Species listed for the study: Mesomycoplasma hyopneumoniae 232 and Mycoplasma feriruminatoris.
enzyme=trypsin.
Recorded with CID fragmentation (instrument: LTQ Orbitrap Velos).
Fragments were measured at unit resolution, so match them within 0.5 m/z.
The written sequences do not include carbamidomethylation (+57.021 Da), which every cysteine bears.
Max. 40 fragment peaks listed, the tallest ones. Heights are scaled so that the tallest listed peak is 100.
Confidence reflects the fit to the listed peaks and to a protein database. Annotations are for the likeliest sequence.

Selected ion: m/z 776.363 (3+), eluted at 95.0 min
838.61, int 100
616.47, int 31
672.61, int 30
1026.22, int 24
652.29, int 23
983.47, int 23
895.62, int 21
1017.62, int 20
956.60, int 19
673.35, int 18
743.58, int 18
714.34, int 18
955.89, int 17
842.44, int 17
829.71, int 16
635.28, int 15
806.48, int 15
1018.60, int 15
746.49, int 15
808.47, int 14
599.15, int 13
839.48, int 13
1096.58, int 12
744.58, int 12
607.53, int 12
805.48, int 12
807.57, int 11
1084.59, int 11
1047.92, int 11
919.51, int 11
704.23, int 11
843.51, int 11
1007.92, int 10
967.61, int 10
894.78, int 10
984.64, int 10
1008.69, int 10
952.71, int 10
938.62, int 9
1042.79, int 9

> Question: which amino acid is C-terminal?
Lysine, written K.

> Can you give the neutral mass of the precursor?
Applying (m/z − 1.00728) × 3 yields 2326.067 Da.

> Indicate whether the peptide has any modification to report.
Yes, it bears oxidation on M10.

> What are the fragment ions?
838.61 → y14(2+)
616.47 → y10(2+)
672.61 → y11(2+)
1026.22 → y17(2+)
652.29 → b5
983.47 → b8
895.62 → y15(2+)
956.60 → y8
743.58 → b12(2+)
714.34 → y6
842.44 → y7
635.28 → b5-NH3
746.49 → y12(2+)
1096.58 → b9
1084.59 → y9
843.51 → y7 isotope
984.64 → b8 isotope
952.71 → y16(2+)
938.62 → b15(2+)

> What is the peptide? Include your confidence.
IYFNNPSFLM[+15.9949]QNQDFFASK (confidence 0.99)

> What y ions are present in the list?
y6, y7, y8, y9, y10, y11, y12, y14, y15, y16 and y17.